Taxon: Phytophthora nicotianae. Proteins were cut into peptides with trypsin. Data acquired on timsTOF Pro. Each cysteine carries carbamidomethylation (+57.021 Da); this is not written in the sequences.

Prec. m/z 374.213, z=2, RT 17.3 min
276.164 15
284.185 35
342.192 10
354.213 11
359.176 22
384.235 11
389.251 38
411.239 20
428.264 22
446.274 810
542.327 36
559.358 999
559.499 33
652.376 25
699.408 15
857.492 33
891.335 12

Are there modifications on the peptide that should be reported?
No reportable modification.

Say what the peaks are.
276.164 (y2) | 389.251 (y3) | 446.274 (y4) | 559.358 (y5) | 359.176 (b4) | 428.264 (y4-H2O) | 542.327 (y5-NH3)

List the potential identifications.
GMLGITR
Est. probability: 99%

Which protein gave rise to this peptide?
Clathrin heavy chain (L915_08423, W2GVQ7), residues 319 to 325; the same sequence is also encoded elsewhere (other genes: 1).

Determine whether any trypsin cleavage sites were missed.
It has none.

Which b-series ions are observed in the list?
b4.